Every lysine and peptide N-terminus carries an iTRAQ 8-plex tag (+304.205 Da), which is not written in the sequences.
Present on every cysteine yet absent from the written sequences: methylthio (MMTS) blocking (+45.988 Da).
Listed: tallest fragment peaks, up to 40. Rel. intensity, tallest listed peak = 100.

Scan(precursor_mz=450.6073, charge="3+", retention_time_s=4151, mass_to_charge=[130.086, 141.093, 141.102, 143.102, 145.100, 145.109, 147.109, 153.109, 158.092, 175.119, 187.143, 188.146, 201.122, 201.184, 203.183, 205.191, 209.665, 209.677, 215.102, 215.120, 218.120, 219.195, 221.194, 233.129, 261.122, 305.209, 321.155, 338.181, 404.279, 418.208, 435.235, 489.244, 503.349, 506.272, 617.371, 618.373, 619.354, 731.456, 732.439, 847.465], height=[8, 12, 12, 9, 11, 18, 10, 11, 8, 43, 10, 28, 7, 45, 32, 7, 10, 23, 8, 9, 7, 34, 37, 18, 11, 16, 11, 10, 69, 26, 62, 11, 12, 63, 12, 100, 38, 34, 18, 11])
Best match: VVDLLAPYR - 99%
Intensity explained: 62% | Measured neutral mass: 1348.800 Da | Order taken from the database: none
What each peak is:
ion	m/z
y1-NH3+	158.09
y1+	175.12
internal VD	215.10
y3++	218.12
internal PY-CO	233.13
internal PY	261.12
intact tag	305.21
y2-NH3+	321.16
y2+	338.18
b1+	404.28
y3-NH3+	418.21
y3+	435.24
y4-NH3+	489.24
b2+	503.35
y4+	506.27
b3+	618.37
y5+	619.35
b4+	731.46
y6+	732.44
y7+	847.47

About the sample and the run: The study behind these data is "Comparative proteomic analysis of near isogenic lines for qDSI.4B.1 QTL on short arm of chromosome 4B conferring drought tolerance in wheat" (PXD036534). Species sampled: Triticum aestivum. Cleaved with trypsin. The measurements were made on Q Exactive HF.